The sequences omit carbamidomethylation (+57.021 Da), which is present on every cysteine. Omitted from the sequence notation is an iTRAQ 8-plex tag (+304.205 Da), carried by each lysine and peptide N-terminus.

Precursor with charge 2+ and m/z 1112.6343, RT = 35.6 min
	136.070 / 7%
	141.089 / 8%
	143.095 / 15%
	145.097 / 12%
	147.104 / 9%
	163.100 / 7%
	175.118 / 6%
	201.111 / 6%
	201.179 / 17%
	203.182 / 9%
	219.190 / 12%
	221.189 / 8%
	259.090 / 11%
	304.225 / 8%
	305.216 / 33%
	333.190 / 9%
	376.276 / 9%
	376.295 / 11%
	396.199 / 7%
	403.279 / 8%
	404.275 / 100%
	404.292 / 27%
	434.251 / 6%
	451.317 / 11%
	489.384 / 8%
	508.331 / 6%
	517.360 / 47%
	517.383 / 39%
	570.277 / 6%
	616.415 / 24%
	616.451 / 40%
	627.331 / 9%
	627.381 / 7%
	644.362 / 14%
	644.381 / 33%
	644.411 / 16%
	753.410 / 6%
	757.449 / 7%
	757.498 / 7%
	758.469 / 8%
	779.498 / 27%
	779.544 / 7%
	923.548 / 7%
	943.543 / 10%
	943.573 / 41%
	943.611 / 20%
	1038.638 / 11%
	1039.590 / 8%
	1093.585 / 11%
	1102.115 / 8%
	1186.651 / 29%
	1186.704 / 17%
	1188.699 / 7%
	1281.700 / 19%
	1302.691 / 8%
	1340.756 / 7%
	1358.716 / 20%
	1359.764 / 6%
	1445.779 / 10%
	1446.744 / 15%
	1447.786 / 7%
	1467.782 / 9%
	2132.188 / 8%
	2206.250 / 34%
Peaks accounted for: 175.118 [y1 +R]; 333.190 [y3 +GT]; 644.381 [y6 +PLT]; 757.449 [y7 +L]; 943.543 [y9 +SV]; 1186.651 [y11 +QD]; 1358.716 [y13 +GD]; 404.275 [b1 +V]; 517.360 [b2 +L]; 779.498 [b4 +VY]; 923.548 [b6 +SG]; 1467.782 [b11]
Putative peptide: VLVYSGDQDSVLPLTGTR (99%)
Chemical formula: C91[13C]7H162N25[15N]O32 | Calculated mass: 2223.2054 Da | Share of listed intensity explained: 31% | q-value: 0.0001 | Order not shown by the fragments: V3-Y4, Q8-D9, S10-V11, P13-T15, G16-T17

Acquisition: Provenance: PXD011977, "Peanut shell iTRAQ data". Species: Arachis hypogaea. Recorded for this sample: run type: fraction series; material: shell; extract: high-pH reversed-phase peptide fraction; itraq channels: mixed treatment conditions. Digestion was done with trypsin. Which instrument? TripleTOF 5600.